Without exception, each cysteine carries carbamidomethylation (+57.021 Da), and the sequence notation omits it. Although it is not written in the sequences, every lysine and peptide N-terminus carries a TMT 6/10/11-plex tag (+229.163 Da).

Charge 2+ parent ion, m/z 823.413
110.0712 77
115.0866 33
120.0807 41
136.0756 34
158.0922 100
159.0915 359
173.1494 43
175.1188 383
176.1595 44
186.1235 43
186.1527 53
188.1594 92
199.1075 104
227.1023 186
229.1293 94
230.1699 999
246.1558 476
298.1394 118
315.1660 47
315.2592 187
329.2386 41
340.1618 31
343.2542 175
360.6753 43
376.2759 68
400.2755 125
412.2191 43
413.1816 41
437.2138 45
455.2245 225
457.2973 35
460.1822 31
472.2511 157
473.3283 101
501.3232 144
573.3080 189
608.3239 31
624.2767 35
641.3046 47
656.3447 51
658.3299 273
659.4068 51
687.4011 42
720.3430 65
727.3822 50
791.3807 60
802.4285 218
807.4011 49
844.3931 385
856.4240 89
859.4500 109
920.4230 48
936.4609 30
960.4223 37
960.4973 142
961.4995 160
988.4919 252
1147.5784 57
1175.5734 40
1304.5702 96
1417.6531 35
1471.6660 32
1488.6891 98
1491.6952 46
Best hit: LGTWDGEWPEAR
Assignment confidence: 99%
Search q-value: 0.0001
Fragment matches: {"158.0922": "y1-NH3", "159.0915": "Imm-W", "175.1188": "y1", "199.1075": "PE-CO internal", "227.1023": "PE internal", "229.1293": "y2-NH3", "230.1699": "intact tag", "246.1558": "y2", "298.1394": "PEA internal", "315.2592": "a1", "343.2542": "b1", "400.2755": "b2", "413.1816": "EWP internal", "455.2245": "y4-NH3", "460.1822": "GTWD internal", "472.2511": "y4", "473.3283": "a3", "501.3232": "b3", "641.3046": "y5-NH3", "658.3299": "y5", "659.4068": "a4", "687.4011": "b4", "802.4285": "b5", "844.3931": "y7", "859.4500": "b6", "960.4973": "a7", "961.4995": "a7 13C", "988.4919": "b7"}

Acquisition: The biological source of the sample is Sus scrofa domesticus. Conditions of this sample: material: lung tissue; tmt mix: control and hydrogen sulfide inhalation lung samples; fraction: fraction 4. Enzyme used for proteolysis: trypsin. Fragment spectra were generated by HCD and measured on Orbitrap Fusion Lumos.